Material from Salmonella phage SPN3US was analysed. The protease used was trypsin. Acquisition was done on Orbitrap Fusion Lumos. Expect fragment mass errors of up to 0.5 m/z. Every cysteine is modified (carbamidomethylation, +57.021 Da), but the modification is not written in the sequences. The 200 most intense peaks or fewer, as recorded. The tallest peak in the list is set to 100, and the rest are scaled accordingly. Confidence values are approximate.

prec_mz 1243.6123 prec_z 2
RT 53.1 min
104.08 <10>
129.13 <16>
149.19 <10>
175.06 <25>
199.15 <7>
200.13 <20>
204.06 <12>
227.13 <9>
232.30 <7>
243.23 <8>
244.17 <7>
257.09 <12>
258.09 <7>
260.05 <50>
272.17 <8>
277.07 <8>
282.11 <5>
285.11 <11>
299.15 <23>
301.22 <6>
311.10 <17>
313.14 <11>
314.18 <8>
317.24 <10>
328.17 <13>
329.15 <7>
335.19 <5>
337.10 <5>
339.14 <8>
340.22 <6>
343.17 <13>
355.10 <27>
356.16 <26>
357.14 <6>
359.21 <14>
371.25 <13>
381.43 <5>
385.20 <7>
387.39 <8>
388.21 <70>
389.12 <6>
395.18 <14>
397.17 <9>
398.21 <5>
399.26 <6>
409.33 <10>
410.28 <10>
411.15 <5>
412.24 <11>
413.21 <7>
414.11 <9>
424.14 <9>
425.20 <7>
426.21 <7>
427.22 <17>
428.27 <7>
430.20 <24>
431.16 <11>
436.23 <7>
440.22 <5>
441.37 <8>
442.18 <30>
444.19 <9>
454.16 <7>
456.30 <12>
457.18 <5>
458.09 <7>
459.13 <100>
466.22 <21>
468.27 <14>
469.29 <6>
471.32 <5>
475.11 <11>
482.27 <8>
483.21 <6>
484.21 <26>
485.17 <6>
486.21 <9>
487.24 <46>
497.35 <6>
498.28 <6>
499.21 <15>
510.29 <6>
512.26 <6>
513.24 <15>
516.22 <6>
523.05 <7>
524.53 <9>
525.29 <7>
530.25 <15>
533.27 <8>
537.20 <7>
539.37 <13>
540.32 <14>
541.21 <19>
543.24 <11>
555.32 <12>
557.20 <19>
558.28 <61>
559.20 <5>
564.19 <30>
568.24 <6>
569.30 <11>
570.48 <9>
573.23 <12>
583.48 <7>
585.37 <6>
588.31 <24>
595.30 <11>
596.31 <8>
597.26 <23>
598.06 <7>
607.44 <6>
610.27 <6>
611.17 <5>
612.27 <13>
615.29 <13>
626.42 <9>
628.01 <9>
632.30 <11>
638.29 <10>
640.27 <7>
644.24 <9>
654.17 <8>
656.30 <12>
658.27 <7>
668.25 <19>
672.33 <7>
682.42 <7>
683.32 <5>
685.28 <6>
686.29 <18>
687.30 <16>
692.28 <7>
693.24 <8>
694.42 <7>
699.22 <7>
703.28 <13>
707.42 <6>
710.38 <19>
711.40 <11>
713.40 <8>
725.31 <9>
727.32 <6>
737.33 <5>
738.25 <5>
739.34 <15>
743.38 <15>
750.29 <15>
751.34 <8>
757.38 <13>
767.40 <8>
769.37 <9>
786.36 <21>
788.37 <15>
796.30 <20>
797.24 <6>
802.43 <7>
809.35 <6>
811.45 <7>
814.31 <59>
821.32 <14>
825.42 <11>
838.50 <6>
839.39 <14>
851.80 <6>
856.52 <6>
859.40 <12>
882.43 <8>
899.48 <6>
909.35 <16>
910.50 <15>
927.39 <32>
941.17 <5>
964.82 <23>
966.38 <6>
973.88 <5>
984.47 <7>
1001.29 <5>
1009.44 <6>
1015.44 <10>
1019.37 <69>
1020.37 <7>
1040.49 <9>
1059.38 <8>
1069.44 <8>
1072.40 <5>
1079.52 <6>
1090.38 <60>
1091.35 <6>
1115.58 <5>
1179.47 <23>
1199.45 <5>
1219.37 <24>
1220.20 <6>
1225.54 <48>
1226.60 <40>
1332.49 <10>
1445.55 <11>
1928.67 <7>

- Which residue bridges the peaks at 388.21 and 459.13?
  The gap is 70.92, which matches alanine (A), residue mass 71.04.

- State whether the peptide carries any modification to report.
  No reportable modification.

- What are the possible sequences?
  MQQAVPEKELLEAPTAGEGATCR (prob. 99%)

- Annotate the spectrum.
  175.06 y_1, 260.05 b_2, 335.19 y_2, 388.21 b_3, 389.12 b_3 iso1, 436.23 y_3, 442.18 b_4-NH3, 459.13 b_4, 530.25 a_5, 541.21 b_5-NH3, 558.28 b_5, 559.20 b_5 iso1, 564.19 y_5, 610.27 y_12²⁺, 638.29 b_6-NH3, 693.24 y_6, 750.29 y_7, 751.34 y_7 iso1, 767.40 b_7-NH3, 821.32 y_8, 1001.29 y_10-H2O, 1019.37 y_10, 1020.37 y_10 iso1, 1072.40 y_11-H2O, 1090.38 y_11, 1091.35 y_11 iso1, 1219.37 y_12, 1220.20 y_12 iso1, 1332.49 y_13, 1445.55 y_14

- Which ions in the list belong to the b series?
  b2, b3, b4 and b5.

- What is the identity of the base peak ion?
  Peak at m/z 459.13, assigned b_4: the first 4 residues (MQQA), charge 1+.